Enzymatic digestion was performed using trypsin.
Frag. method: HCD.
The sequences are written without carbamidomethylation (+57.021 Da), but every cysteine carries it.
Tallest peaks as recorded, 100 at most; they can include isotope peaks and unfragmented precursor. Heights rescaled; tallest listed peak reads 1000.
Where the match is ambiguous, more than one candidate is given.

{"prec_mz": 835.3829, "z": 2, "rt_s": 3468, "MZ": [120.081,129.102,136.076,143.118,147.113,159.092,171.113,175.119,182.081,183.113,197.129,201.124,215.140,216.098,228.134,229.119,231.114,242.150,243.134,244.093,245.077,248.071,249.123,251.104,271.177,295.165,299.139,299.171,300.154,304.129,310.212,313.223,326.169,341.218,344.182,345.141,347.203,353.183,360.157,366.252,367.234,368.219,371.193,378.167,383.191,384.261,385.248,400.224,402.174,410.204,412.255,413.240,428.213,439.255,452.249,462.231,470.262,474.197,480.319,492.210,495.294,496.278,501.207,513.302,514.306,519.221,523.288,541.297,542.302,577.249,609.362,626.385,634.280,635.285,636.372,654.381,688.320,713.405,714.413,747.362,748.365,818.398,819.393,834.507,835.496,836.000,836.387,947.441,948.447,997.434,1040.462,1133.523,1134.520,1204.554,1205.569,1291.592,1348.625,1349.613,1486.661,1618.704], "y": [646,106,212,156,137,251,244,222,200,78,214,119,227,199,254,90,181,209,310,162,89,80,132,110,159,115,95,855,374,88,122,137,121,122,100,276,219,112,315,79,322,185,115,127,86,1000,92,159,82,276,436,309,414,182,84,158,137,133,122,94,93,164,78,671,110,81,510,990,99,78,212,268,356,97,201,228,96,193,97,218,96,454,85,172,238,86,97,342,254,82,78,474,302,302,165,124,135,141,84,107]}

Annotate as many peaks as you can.
120.081 (Imm-F), 159.092 (Imm-W), 175.119 (y1), 216.098 (int GSA), 242.150 (int ALG), 304.129 (b3-H2O), 347.203 (y3), 371.193 (int EALG), 402.174 (int GSAW), 462.231 (y4), 474.197 (int SAWE), 519.221 (b6-H2O), 634.280 (y6), 635.285 (y6 M+1), 747.362 (y7), 748.365 (y7 M+1), 818.398 (y8), 947.441 (y9), 948.447 (y9 M+1), 1133.523 (y10), 1134.520 (y10 M+1), 1204.554 (y11), 1291.592 (y12), 1348.625 (y13)

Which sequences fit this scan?
SSFGSAWEALGDDATR
Match confidence: 90%
Other candidates: n/a

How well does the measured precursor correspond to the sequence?
The m/z calculates to 835.3763, so the error is +7.9 ppm.

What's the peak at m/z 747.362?
Ion y7 is the peak at m/z 747.362: the last 7 residues (LGDDATR), charge 1+.

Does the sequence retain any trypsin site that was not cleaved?
Count: 0.

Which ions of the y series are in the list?
y1, y3, y4, y6, y7, y8, y9, y10, y11, y12 and y13.